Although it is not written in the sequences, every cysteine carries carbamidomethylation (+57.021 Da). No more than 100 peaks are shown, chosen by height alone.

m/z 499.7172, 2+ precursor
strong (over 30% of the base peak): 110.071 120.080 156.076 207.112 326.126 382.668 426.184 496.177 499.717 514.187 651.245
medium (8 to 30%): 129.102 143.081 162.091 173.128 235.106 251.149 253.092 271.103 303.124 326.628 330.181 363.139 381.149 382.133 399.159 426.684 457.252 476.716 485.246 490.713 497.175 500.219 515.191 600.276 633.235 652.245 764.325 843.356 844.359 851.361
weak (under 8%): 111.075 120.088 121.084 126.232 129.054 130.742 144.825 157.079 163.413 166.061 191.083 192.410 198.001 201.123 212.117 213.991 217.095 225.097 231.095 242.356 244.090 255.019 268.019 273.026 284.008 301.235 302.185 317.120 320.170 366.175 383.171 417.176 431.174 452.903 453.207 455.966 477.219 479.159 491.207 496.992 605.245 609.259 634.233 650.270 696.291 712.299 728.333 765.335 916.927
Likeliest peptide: FSIHDQDH (0.99)
Modified residues: none
Monoisotopic mass: 997.4254 Da
Backbone bonds with an ion: 7 of 7
Taxon: Homo sapiens
Precursor neutral mass: 997.420 Da
Peak assignments:
326.126 y5^2
651.245 y5
110.071 immonium H
499.717 prec^2
514.187 y4
156.076 y1
120.080 immonium F
496.177 y4-H2O
426.184 y7^2
207.112 a2
382.668 y6^2
253.092 y2-H2O
235.106 b2
500.219 prec^2 iso1
764.325 y6
326.628 y5^2 iso1
843.356 b7
271.103 y2
381.149 y3-H2O
652.245 y5 iso1
633.235 y5-H2O
851.361 y7
382.133 y3-NH3
173.128 SI-CO internal
426.684 y7^2 iso1
399.159 y3
600.276 b5
251.149 IH internal
490.713 prec-H2O^2
515.191 y4 iso1
485.246 b4
497.175 y4-H2O iso1
457.252 a4
844.359 b7 iso1
330.181 b3-H2O
217.095 b2-H2O
417.176 y7-H2O^2
317.120 y5-H2O^2
634.233 y5-H2O iso1
383.171 y6^2 iso1
453.207 SIHD internal
491.207 prec-NH3^2
366.175 IHD internal
765.335 y6 iso1
728.333 b6
157.079 y1 iso1
121.084 immonium F iso1
244.090 DQ internal
201.123 SI internal
111.075 immonium H iso1

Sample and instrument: Species of origin: Homo sapiens. The peptide ions were fragmented by HCD.